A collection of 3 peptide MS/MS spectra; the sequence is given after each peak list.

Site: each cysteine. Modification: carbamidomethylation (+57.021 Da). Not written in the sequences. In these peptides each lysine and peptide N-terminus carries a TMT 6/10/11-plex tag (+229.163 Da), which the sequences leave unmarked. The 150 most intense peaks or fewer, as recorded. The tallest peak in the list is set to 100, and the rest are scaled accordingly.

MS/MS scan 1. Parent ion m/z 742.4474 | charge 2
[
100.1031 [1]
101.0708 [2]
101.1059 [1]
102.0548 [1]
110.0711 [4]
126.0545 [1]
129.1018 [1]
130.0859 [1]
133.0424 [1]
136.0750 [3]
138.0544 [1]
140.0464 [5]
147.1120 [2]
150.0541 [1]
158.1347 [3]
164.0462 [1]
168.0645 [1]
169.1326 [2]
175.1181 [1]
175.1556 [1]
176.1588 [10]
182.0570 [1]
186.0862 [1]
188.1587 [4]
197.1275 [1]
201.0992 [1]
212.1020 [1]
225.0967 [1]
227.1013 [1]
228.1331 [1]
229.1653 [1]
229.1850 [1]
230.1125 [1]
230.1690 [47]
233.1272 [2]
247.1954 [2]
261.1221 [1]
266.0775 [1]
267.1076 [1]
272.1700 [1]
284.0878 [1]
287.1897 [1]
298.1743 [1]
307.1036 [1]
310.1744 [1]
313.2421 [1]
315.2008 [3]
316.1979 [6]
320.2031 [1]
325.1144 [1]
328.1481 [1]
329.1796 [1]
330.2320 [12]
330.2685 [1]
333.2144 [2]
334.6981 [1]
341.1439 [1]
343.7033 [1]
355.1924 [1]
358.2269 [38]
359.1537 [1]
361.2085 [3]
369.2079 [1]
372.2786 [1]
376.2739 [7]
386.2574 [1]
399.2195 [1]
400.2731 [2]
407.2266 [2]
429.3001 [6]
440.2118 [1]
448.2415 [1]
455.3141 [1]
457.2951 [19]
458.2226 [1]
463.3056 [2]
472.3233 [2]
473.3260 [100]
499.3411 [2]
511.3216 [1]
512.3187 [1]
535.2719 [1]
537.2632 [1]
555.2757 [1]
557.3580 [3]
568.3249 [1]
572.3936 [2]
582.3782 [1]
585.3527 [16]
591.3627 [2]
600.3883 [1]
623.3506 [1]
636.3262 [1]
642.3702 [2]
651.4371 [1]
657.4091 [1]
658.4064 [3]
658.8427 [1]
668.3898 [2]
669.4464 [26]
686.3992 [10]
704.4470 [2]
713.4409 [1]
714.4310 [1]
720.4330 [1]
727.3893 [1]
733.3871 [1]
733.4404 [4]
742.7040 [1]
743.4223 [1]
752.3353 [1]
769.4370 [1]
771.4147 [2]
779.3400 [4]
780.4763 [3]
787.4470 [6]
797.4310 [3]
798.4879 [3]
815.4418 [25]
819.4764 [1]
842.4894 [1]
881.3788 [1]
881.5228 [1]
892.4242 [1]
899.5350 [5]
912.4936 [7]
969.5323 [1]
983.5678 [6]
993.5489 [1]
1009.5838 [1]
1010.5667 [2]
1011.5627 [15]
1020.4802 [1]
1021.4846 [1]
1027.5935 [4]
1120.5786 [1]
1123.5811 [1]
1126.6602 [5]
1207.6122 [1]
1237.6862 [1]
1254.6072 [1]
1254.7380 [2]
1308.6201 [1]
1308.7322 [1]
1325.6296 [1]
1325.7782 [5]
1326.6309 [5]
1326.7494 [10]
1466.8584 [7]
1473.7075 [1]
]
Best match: QVQTEPVPK - very high
Mods: only the fixed ones | Molecular formula: C61[13C]8H116N14[15N]2O19 | Monoisotopic mass: 1482.8812 Da | Explained intensity: 72% | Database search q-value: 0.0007
What each peak is: 376.2739: y1, 473.3260: y2, 572.3936: y3, 669.4464: y4, 798.4879: y5, 899.5350: y6, 1027.5935: y7, 1126.6602: y8, 358.2269: b1, 457.2951: b2, 585.3527: b3, 686.3992: b4, 815.4418: b5, 912.4936: b6, 1011.5627: b7, 455.3141: y2-H2O, 651.4371: y4-H2O, 780.4763: y5-H2O, 881.5228: y6-H2O, 1009.5838: y7-H2O, 1010.5667: y7-NH3, 568.3249: b3-NH3, 668.3898: b4-H2O, 797.4310: b5-H2O, 993.5489: b7-H2O, 330.2320: a1, 429.3001: a2, 557.3580: a3, 658.4064: a4, 787.4470: a5, 983.5678: a7, 733.4404: parent-H2O^2, 169.1326: int(PV-CO), 197.1275: int(PV), 212.1020: int(QT-H2O), 227.1013: int(EP), 228.1331: int(VQ), 230.1125: int(QT), 328.1481: int(TEP), 329.1796: int(VQT), 341.1439: int(QTE-H2O), 359.1537: int(QTE), 458.2226: int(VQTE), 101.0708: imm. Q, 102.0548: imm. E, 230.1690: cleaved tag

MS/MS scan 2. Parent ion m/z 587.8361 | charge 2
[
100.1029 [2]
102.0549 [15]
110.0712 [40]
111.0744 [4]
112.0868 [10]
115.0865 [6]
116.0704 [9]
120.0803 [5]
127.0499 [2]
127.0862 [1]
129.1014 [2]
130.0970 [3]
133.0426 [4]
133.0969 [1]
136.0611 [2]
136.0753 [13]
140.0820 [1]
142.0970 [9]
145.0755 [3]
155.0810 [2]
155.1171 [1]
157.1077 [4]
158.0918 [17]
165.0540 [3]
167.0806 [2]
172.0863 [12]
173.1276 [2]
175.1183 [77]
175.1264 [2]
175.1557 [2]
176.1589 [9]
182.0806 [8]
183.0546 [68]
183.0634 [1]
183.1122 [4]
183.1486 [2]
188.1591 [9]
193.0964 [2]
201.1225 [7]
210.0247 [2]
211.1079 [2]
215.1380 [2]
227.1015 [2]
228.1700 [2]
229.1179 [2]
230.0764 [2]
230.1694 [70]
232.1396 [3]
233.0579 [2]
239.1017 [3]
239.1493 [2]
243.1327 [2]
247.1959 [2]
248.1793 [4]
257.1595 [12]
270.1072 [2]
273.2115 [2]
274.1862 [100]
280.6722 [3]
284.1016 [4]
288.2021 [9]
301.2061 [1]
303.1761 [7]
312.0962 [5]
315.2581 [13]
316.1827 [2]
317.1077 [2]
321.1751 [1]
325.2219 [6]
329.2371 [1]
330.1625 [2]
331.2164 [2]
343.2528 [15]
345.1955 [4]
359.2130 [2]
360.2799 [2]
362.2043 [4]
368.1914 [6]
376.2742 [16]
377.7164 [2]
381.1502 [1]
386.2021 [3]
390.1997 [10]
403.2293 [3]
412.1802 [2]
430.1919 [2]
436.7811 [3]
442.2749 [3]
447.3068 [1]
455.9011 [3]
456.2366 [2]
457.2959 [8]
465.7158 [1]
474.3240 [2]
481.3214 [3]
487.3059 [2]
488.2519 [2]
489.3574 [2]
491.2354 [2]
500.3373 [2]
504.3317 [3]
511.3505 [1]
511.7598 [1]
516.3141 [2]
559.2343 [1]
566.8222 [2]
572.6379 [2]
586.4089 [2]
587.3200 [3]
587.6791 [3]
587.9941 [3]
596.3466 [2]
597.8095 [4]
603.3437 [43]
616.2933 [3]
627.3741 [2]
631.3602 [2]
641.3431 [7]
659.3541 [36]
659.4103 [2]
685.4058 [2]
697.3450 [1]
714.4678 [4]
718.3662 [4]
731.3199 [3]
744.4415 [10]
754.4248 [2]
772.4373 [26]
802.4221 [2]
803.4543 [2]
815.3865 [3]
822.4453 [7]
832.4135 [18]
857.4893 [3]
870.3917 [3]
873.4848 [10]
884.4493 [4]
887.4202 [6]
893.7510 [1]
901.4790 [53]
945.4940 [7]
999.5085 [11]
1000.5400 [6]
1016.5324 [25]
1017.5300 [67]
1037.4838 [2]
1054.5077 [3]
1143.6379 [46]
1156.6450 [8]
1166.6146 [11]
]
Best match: INDSIEVR - very high
Mods: only the fixed ones | Molecular formula: C47[13C]4H88N13[15N]O17 | Monoisotopic mass: 1173.6556 Da | Explained intensity: 47% | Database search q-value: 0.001
What each peak is: 175.1183: y1, 274.1862: y2, 403.2293: y3, 516.3141: y4, 603.3437: y5, 718.3662: y6, 832.4135: y7, 343.2528: b1, 457.2959: b2, 659.3541: b4, 772.4373: b5, 901.4790: b6, 1000.5400: b7, 157.1077: y1-H2O, 158.0918: y1-NH3, 257.1595: y2-NH3, 386.2021: y3-NH3, 815.3865: y7-NH3, 641.3431: b4-H2O, 754.4248: b5-H2O, 884.4493: b6-NH3, 315.2581: a1, 631.3602: a4, 744.4415: a5, 873.4848: a6, 317.1077: int(NDS), 330.1625: int(SIE), 430.1919: int(NDSI), 102.0549: imm. E, 112.0868: imm. R-NH3, 230.1694: cleaved tag

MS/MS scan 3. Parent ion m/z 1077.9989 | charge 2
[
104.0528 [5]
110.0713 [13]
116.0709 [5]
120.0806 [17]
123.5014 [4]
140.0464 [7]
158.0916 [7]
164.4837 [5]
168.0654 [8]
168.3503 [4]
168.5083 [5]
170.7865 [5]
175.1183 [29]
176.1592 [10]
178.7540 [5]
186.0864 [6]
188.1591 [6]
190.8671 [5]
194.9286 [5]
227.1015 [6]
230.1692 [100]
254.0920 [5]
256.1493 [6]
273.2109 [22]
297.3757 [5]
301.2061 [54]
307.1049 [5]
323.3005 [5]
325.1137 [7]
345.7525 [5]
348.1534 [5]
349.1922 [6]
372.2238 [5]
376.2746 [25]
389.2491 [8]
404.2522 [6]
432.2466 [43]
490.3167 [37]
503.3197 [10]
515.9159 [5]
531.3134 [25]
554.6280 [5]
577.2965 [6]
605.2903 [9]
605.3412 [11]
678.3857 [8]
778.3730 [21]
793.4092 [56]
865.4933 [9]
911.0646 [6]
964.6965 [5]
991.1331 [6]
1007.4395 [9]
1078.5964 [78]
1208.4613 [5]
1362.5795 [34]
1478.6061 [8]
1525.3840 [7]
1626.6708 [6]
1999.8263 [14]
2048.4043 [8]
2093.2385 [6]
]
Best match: AMVFDPEENDMEELTR - very high
Mods: only the fixed ones | Molecular formula: C88[13C]4H144N21[15N]O33S2 | Monoisotopic mass: 2153.9812 Da | Explained intensity: 54% | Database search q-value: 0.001
What each peak is: 175.1183: y1, 389.2491: y3, 778.3730: y6, 1007.4395: y8, 1362.5795: y11, 301.2061: b1, 432.2466: b2, 531.3134: b3, 678.3857: b4, 793.4092: b5, 158.0916: y1-NH3, 372.2238: y3-NH3, 273.2109: a1, 404.2522: a2, 503.3197: a3, 227.1015: int(PE), 104.0528: imm. M, 120.0806: imm. F, 230.1692: cleaved tag

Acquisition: The material is from Nematostella vectensis. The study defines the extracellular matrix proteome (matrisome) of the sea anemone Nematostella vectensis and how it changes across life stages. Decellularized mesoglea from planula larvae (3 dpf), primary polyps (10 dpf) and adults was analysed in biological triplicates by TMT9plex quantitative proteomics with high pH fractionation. Peptides were generated by digestion with trypsin. Measurements were performed with Q Exactive as the instrument.